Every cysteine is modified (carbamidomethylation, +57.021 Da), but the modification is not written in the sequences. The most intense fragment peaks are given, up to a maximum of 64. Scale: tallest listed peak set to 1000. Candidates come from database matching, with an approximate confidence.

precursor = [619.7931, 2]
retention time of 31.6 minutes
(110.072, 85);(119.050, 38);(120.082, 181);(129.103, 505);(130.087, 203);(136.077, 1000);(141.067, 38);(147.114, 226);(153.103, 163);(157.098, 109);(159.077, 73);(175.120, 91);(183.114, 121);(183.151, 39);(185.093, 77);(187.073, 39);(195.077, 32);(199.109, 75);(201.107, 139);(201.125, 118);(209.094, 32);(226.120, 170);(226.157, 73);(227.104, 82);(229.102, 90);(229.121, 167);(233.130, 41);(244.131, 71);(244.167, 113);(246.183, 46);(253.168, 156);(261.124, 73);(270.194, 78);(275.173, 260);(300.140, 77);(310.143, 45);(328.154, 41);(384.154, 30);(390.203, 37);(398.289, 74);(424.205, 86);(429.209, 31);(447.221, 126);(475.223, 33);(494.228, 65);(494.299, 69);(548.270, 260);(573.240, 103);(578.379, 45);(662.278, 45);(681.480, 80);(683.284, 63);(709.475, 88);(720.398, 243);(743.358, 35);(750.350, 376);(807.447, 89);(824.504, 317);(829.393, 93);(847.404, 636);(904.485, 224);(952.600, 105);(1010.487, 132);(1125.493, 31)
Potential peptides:
1. IDYPMATGDGAK, 99%
Precursor mass error: +5.5 ppm
Intensity explained: 56%
Source protein: Leucine-rich repeat transmembrane protein FLRT1 (FLRT1, Q9NZU1)
Location: 426-437
Order taken from the database: M5-A6, G10-A11
Labelled peaks: y1+ = 147.114, y3+ = 275.173, y4+ = 390.203, y5+ = 447.221, y6+ = 548.270, y8+ = 750.350, y9+ = 847.404, y9++ = 424.205, y11+ = 1125.493, b2+ = 229.121, y1-H2O+ = 129.103, y1-NH3+ = 130.087, y5-H2O+ = 429.209, y9-H2O+ = 829.393, a2+ = 201.125, TG-H2O internal = 141.067, TG internal = 159.077, PM-CO internal = 201.107, PM internal = 229.102, YP-CO internal = 233.130, YP internal = 261.124, PMA internal = 300.140, PMATGD internal = 573.240, imm Y = 136.077

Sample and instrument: The sample originates from Homo sapiens. Fragmentation mode: HCD.